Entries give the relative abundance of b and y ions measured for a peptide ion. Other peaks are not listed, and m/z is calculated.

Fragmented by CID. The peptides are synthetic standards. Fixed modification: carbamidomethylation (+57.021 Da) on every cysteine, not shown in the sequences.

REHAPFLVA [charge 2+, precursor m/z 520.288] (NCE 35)
```
[189.123, 3%] = y2
[247.627, 1%] = b4++
[286.151, 1%] = b2
[296.154, 1%] = b5++
[302.207, 1%] = y3
[369.688, 7%] = b6++
[423.210, 2%] = b3
[426.230, 80%] = b7++
[442.237, 1%] = y8++
[449.276, 1%] = y4
[475.764, 100%] = b8++
[494.247, 8%] = b4
[546.329, 5%] = y5
[591.300, 1%] = b5
[617.366, 2%] = y6
[738.368, 4%] = b6
[754.425, 1%] = y7
[851.452, 13%] = b7
[883.467, 1%] = y8
[950.521, 1%] = b8
```

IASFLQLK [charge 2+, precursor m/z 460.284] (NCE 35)
```
[147.113, 1%] = y1
[185.128, 26%] = b2
[251.173, 1%] = y4++
[260.197, 2%] = y2
[272.160, 4%] = b3
[324.708, 1%] = y5++
[368.224, 3%] = y6++
[388.255, 5%] = y3
[403.742, 1%] = y7++
[419.229, 2%] = b4
[501.340, 9%] = y4
[532.313, 2%] = b5
[648.408, 9%] = y5
[660.372, 2%] = b6
[735.440, 100%] = y6
[773.456, 2%] = b7
[806.477, 13%] = y7
```

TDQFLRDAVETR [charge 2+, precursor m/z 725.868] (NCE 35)
```
[217.082, 1%] = b2
[276.167, 28%] = y2
[345.140, 17%] = b3
[345.674, 1%] = y6++
[381.201, 5%] = b6++
[405.209, 3%] = y3
[474.233, 3%] = b8++
[480.267, 3%] = y8++
[492.209, 4%] = b4
[504.278, 13%] = y4
[553.801, 3%] = y9++
[575.315, 20%] = y5
[588.288, 4%] = b10++
[605.293, 6%] = b5
[617.831, 100%] = y10++
[675.344, 3%] = y11++
[690.342, 20%] = y6
[761.394, 5%] = b6
[846.443, 1%] = y7
[876.421, 27%] = b7
[947.458, 2%] = b8
[959.527, 8%] = y8
[1046.526, 9%] = b9
[1106.595, 1%] = y9
[1175.569, 37%] = b10
[1276.617, 6%] = b11
```